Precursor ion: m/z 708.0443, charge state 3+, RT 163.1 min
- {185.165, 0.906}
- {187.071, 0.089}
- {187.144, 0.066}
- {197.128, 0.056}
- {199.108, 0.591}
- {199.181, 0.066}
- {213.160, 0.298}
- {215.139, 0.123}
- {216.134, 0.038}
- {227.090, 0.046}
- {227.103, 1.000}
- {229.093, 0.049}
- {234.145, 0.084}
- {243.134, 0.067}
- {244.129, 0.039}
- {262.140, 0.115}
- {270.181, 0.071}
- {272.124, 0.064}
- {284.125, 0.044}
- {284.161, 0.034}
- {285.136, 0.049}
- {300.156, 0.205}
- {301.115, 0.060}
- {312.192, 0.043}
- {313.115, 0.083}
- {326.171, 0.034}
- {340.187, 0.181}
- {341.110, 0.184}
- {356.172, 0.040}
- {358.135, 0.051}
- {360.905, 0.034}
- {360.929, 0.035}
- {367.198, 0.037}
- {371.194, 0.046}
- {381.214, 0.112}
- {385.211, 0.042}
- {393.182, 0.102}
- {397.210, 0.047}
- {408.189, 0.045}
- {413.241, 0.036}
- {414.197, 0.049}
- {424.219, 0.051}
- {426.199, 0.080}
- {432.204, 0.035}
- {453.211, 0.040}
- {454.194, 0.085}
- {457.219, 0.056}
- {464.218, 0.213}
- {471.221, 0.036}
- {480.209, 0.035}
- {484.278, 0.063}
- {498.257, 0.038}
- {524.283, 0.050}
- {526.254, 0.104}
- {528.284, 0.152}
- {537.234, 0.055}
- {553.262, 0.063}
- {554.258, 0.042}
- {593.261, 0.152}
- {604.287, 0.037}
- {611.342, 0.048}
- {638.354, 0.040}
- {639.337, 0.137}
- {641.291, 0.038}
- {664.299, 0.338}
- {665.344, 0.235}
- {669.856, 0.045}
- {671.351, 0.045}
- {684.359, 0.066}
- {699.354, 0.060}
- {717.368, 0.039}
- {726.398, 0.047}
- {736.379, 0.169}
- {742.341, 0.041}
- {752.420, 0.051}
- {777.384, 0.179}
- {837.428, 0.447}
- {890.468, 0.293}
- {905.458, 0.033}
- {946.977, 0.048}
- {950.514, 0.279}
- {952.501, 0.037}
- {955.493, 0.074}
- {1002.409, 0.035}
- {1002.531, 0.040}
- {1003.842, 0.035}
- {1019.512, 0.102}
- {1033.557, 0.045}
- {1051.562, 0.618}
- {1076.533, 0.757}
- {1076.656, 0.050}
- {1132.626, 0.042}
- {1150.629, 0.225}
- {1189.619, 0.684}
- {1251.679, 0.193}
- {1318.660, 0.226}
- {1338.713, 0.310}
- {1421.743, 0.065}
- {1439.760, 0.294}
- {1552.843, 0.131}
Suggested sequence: VLGNGELTSTVTITAHFFSK
Reliability: 0.99
PTMs: none
Monoisotopic mass: 2121.1106 Da
Matched intensity: 42%
Bonds covered: 15 of 19
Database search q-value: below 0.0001
Organism: Chlorobaculum tepidum
Measured neutral mass: 2121.111 Da
Order not fixed by the main ion series: V1-L2, N4-E6, S19-K20
Peak assignments: a_2 at 185.165, b_2 at 213.160, y_2-H2O at 216.134, int. GNG at 229.093, y_2 at 234.145, b_3 at 270.181, int. GEL at 300.156, int. NGE at 301.115, int. AHF at 356.172, int. GNGE at 358.135, b_4-NH3 at 367.198, y_3 at 381.214, int. NGEL at 414.197, b_5-NH3 at 424.219, int. HFF at 432.204, int. TAHF at 457.219, y_4 at 528.284, b_6-NH3 at 553.262, y_5 at 665.344, y_12++ at 669.856, y_6 at 736.379, y_7 at 837.428, y_18-NH3++ at 946.977, y_8 at 950.514, y_18++ at 955.493, y_9-H2O at 1033.557, y_9 at 1051.562, y_10-H2O at 1132.626, y_10 at 1150.629, y_11 at 1251.679, y_12 at 1338.713, y_13-H2O at 1421.743, y_13 at 1439.760, y_14 at 1552.843

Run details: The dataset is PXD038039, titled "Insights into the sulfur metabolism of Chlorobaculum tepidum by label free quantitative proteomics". The sample analysed here came from Chlorobaculum tepidum TLS. Recorded for this sample: material: whole cell lysate; time: 40 hours post incubation. The proteins had been digested by trypsin. Fragmentation mode: HCD.